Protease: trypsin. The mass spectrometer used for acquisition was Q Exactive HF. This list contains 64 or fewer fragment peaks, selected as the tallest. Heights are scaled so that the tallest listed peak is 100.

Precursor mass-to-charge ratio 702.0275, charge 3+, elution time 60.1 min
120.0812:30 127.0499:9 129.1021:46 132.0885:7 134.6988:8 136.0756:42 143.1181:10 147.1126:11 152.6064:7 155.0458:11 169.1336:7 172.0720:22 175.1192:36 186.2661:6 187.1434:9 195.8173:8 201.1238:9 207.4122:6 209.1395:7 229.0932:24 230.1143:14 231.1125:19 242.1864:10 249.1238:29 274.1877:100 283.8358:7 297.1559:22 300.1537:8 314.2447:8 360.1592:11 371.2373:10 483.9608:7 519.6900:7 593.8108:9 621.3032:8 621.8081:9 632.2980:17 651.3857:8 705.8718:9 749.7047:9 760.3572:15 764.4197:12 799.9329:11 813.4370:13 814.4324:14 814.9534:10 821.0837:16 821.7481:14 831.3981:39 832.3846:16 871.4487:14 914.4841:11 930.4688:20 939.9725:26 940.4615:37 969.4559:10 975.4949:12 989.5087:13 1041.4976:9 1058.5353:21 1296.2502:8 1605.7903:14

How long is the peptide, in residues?
Residues: 18.

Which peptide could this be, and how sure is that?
{"EFTQAVELKQVAQQEAER": "99%"}

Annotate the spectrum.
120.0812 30 immonium F
127.0499 9 none
129.1021 46 none
132.0885 7 none
134.6988 8 none
136.0756 42 none
143.1181 10 none
147.1126 11 none
152.6064 7 none
155.0458 11 none
169.1336 7 none
172.0720 22 none
175.1192 36 y1
186.2661 6 none
187.1434 9 none
195.8173 8 none
201.1238 9 none
207.4122 6 none
209.1395 7 none
229.0932 24 none
230.1143 14 none
231.1125 19 none
242.1864 10 none
249.1238 29 a2
274.1877 100 none
283.8358 7 none
297.1559 22 none
300.1537 8 AVE internal
314.2447 8 none
360.1592 11 b3-H2O
371.2373 10 none
483.9608 7 none
519.6900 7 none
593.8108 9 y10^2+
621.3032 8 none
621.8081 9 none
632.2980 17 y5
651.3857 8 none
705.8718 9 y12-H2O^2+
749.7047 9 none
760.3572 15 y6
764.4197 12 y13^2+
799.9329 11 y14^2+
813.4370 13 none
814.4324 14 none
814.9534 10 none
821.0837 16 none
821.7481 14 none
831.3981 39 y7
832.3846 16 none
871.4487 14 none
914.4841 11 y16^2+
930.4688 20 y8
939.9725 26 none
940.4615 37 none
969.4559 10 none
975.4949 12 none
989.5087 13 none
1041.4976 9 y9-NH3
1058.5353 21 y9
1296.2502 8 none
1605.7903 14 none

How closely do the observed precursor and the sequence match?
Since the calculated m/z is 702.0272, the error works out to +0.5 ppm.

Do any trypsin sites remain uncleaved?
1, namely after K9.

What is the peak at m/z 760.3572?
Peak m/z 760.3572 -> y6: the last 6 residues (QQEAER), charge 1+.